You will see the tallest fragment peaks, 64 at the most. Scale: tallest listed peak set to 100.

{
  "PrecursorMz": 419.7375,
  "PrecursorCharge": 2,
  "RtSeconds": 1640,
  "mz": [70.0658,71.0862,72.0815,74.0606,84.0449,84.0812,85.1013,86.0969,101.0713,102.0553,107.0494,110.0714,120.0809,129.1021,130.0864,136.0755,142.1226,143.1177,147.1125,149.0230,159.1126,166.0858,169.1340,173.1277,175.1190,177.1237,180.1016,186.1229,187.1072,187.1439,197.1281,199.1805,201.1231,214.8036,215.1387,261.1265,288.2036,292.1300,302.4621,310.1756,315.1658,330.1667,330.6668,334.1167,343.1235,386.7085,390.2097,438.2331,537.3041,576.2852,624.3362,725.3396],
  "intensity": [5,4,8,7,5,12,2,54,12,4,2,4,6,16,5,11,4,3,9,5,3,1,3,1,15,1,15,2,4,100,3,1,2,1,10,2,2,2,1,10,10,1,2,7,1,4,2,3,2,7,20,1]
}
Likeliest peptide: TISVQYK
How sure: firm, 99%
Not ruled out: -
Modifications: none
Molecular formula: C38H63N9O12
Precursor mass error: +1.0 ppm
Intensity explained: 73%
Cleavages seen: 5 of 6
Measured neutral mass: 837.460 Da
Fragment ions:
147.1125: y1
310.1756: y2
438.2331: y3
537.3041: y4
624.3362: y5
215.1387: b2
129.1021: y1-H2O
130.0864: y1-NH3
197.1281: b2-H2O
74.0606: a1
187.1439: a2
159.1126: int. SV-CO
173.1277: int. IS-CO
187.1072: int. SV
201.1231: int. IS
292.1300: int. QY
315.1658: int. SVQ
72.0815: immonium V
84.0449: immonium Q-NH3
84.0812: immonium K-NH3
86.0969: immonium L/I
101.0713: immonium Q
136.0755: immonium Y

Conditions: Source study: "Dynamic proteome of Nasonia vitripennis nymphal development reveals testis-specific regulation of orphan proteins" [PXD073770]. The sample was taken from Nasonia vitripennis. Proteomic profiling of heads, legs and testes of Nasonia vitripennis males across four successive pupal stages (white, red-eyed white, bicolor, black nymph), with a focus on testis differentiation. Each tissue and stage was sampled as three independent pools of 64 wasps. For digestion, trypsin was used. The instrument was Q Exactive HF.